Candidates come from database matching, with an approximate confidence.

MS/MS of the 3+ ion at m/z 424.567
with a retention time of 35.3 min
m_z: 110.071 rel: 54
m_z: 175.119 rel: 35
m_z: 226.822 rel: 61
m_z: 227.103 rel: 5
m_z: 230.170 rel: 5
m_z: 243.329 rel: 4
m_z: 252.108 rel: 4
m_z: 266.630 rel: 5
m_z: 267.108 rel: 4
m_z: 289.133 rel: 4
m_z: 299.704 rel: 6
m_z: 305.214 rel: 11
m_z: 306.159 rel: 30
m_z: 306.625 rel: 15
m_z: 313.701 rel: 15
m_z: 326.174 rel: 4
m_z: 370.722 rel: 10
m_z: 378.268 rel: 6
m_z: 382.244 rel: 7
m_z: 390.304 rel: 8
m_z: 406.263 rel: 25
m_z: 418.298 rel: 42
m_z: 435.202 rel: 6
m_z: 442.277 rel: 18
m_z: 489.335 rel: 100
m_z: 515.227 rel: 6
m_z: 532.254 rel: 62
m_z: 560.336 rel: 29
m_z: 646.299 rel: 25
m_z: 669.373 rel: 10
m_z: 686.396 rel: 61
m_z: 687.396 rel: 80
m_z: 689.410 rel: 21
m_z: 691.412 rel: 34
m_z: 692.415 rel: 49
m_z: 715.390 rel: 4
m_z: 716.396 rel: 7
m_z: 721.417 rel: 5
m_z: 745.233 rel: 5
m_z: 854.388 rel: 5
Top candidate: [TMTpro]-LAHNPEMR
Match probability: 99%
Mods: a TMTpro tag on the N-terminus | Molecular formula: C48[13C]7H91N15[15N]2O15S | Theoretical neutral mass: 1270.6777 Da | Intensity explained: 48% | Neutral mass: 1270.679 Da
Annotation:
m/z 489.335: b2
m/z 532.254: y4
m/z 110.071: immonium H
m/z 418.298: b1
m/z 175.119: y1
m/z 306.159: y2
m/z 646.299: y5
m/z 313.701: b3(2+)
m/z 305.214: tag ion
m/z 370.722: b4(2+)
m/z 390.304: a1
m/z 435.202: y3
m/z 515.227: y4-NH3
m/z 227.103: int PE
m/z 854.388: y7
m/z 266.630: y4(2+)
m/z 252.108: int HN
m/z 289.133: y2-NH3

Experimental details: Proteins were digested with trypsin. Instrument: Orbitrap Fusion Lumos.